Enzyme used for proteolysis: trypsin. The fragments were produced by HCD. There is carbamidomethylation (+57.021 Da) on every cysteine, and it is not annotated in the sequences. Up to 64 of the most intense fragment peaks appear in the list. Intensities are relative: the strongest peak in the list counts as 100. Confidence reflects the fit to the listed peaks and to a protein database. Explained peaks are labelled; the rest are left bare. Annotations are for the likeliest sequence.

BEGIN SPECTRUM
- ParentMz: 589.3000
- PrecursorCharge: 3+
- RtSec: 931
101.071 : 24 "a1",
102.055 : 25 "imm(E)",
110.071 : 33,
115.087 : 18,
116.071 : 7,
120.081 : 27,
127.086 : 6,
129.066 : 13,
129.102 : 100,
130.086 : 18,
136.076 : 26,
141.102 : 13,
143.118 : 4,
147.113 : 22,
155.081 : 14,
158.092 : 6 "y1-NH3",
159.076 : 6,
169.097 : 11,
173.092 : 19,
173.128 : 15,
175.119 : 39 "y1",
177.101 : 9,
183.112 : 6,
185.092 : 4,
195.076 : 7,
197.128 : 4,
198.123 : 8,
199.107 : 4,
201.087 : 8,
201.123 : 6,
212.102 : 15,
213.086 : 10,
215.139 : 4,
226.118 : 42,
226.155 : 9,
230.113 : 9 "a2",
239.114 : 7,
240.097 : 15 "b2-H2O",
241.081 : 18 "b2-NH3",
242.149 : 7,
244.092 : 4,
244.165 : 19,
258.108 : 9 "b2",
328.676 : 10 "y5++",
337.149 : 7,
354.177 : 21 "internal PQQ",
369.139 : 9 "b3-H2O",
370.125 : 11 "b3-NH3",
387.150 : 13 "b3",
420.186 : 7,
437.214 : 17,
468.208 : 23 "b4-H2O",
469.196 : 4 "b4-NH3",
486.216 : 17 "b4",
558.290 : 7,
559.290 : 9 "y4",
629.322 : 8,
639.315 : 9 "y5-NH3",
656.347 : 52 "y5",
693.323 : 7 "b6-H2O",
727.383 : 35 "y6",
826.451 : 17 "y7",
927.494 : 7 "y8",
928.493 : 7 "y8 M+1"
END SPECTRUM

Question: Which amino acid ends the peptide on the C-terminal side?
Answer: That is arginine (R).

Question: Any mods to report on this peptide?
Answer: No.

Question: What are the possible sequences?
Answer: QEEVPQQTVAPQQQR
Assignment confidence: very high, 99%